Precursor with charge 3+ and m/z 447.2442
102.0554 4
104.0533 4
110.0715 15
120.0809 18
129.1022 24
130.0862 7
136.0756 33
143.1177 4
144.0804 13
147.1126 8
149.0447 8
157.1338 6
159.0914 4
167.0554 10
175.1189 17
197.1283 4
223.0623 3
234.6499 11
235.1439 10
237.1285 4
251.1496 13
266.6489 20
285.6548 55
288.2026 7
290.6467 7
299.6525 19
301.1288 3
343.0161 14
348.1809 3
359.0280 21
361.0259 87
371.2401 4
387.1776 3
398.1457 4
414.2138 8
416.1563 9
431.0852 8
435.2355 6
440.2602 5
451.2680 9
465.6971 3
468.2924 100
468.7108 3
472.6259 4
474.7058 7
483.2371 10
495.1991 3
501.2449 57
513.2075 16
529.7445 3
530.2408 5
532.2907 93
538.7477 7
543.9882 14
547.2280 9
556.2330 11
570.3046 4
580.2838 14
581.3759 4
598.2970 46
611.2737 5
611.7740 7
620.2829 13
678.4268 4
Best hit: IHYSPPLPM[Oxidation]LR
Confidence: high
Theoretical neutral mass: 1338.7118 Da
Error: -0.8 ppm
Bond coverage: 9 of 10
Protein match: Amine oxidase [flavin-containing] B (Maob, Q8BW75)
Residues: 272-282
Precursor neutral mass: 1338.711 Da
Order not shown by the fragments: I1-H2
Assignments:
104.0533: imm M
110.0715: imm H
136.0756: imm Y
175.1189: y1
234.6499: y4-64^2
251.1496: b2
266.6489: y4^2
288.2026: y2
290.6467: b5-18^2
299.6525: b5^2
348.1809: b6^2
371.2401: y3-64
414.2138: b3
435.2355: y3
468.2924: y4-64
483.2371: b4-18
501.2449: b4
532.2907: y4
570.3046: a5
580.2838: b5-18
581.3759: y5-64
598.2970: b5
678.4268: y6-64

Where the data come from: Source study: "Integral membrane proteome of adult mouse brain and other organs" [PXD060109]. The sample material stems from Mus musculus. Sample details: genotype: wild type; material: heart; extract: integral membrane fraction (carbonate-extracted); time: adult. Cleavage enzyme: trypsin.